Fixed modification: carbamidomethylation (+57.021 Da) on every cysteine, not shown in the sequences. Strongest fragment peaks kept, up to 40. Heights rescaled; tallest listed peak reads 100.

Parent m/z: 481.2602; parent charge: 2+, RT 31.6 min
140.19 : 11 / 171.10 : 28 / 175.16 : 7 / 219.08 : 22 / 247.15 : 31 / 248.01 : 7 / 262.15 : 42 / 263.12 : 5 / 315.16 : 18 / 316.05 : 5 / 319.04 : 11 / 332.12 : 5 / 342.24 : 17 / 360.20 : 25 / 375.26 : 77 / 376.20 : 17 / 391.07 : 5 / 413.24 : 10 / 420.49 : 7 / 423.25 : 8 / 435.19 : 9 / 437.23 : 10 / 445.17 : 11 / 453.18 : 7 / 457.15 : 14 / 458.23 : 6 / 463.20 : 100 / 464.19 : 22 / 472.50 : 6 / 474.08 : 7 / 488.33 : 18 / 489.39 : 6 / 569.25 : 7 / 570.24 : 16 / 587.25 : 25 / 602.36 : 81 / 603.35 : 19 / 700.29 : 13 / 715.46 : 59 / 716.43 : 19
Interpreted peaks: y1 at 175.16, y2 at 262.15, y3 at 375.26, y4 at 488.33, y5 at 602.36, y6 at 715.46, b2 at 247.15, b3 at 360.20, b4 at 474.08, b5 at 587.25, b6 at 700.29, b3-H2O at 342.24, b4-NH3 at 457.15, b5-H2O at 569.25, b5-NH3 at 570.24, a2 at 219.08, a3 at 332.12, prec-H2O++ at 472.50, y3 M+1 at 376.20, b4-NH3 M+1 at 458.23, y4 M+1 at 489.39, y5 M+1 at 603.35, y6 M+1 at 716.43
Peptide call: N(deam)MINIISR
Probability: 0.98
Close rivals: none in contention
Mass error: -0.4 ppm; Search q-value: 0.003; Protein match: Arginine--tRNA ligase, cytoplasmic (RARS1, P54136); Precursor neutral mass: 960.506 Da

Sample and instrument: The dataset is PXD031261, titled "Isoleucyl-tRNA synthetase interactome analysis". Sample origin: Homo sapiens. The study maps the interactome of isoleucyl-tRNA synthetase (IARS1/IleRS) to see how it associates with the multi-synthetase complex and other proteins. Flag-tagged wild-type IleRS, a C-terminal-deleted IleRS and the UNE-I domain alone were expressed in HEK293T cells and affinity-purified for mass spectrometry. Anti-Flag M2 affinity purification from transiently transfected HEK293T lysates, Flag peptide elution, SDS-PAGE, in-gel trypsin digestion; EASY-nLC 1200 with PepMap C18 column coupled to Orbitrap Fusion Lumos; SEQUEST search. Sample details: strain: HEK293T; material: cells; extract: anti-Flag affinity purification eluate, in-gel tryptic digest. Digestion of the proteins employed trypsin. Data were collected with CID fragmentation on Orbitrap Fusion Lumos. MS2 resolution: low (0.5 m/z tolerance).